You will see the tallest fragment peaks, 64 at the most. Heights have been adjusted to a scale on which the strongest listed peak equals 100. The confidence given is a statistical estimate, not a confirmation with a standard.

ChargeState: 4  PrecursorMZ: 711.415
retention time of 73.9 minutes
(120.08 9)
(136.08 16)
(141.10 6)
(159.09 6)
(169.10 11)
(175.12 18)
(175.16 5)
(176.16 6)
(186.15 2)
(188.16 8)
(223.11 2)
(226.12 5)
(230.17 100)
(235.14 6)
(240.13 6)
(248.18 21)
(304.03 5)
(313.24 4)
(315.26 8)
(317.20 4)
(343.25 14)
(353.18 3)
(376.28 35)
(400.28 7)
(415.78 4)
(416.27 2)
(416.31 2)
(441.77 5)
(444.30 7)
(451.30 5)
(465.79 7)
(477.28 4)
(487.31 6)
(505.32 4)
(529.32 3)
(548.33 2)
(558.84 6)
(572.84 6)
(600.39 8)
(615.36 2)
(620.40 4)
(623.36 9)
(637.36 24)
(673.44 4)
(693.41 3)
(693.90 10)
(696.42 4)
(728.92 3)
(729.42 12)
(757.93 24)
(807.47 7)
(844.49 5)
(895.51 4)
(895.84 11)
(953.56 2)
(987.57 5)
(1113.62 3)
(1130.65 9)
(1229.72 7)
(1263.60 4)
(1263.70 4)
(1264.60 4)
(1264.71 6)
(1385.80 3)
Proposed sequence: [+229.1629]-SVGK[+229.1629]ANEELAGVVAEVQK[+229.1629]NGR, probability 0.99
Calculated monoisotopic mass: 2841.6281 Da | From protein: Arginase-1 (Arg1, Q61176) | Location: 72-92 | Precursor neutral mass: 2841.631 Da
What each peak is:
ion	m/z
y1	175.12
y6²⁺	465.79
y8	1130.65
y9	1229.72
y9²⁺	615.36
y11	1385.80
y11²⁺	693.41
y12²⁺	728.92
b1	317.20
b2	416.27
b4²⁺	415.78
b5²⁺	451.30
b7²⁺	572.84
b8²⁺	637.36
b9²⁺	693.90
b10²⁺	729.42
b11²⁺	757.93
b12²⁺	807.47
y8-NH3	1113.62
intact tag	230.17

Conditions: Source organism: Mus musculus. Conditions of this sample: material: liver. The proteins underwent trypsin digestion. The experiment used Q Exactive HF as its mass spectrometer.